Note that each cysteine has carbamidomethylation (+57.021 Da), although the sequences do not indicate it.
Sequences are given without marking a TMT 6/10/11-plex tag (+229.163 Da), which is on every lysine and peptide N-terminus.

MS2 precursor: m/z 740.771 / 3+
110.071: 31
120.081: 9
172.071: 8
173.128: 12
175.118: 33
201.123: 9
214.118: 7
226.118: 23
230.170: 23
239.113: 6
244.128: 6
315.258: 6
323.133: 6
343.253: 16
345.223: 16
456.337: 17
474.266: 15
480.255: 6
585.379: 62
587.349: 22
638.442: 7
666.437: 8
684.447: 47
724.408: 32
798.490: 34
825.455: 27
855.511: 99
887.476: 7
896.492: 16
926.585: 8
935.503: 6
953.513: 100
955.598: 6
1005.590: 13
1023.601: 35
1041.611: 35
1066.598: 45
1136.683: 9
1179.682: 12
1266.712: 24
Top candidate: ILEVNGVSLLGATHLEAVR (very high, 99%)
Calculated monoisotopic mass: 2219.2841 Da | Matched intensity: 89% | Cleavages seen: 17 of 18 | Measured neutral mass: 2219.291 Da | Order taken from the database: A17-V18
Matched peaks:
953.513  y9
855.511  b6
585.379  b3
684.447  b4
1066.598  y10
1041.611  b8
798.490  b5
175.118  y1
724.408  y6
110.071  imm(H)
825.455  y7
1266.712  y12
226.118  internal GVS-H2O
230.170  cleaved tag
587.349  y5
456.337  b2
343.253  b1
896.492  y8
345.223  y3
474.266  y4
173.128  internal SL-CO
1179.682  y11
1136.683  b9-H2O
201.123  internal SL
666.437  b4-H2O
172.071  internal NG
214.118  internal VN
935.503  y9-H2O
315.258  a1
244.128  internal GVS
239.113  internal TH

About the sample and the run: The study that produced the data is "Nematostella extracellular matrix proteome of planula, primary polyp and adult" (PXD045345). Organism(s): Nematostella vectensis. Conditions of this sample: material: decellularized mesoglea (extracellular matrix). Enzyme used for proteolysis: trypsin. Measurements were performed with Q Exactive as the instrument.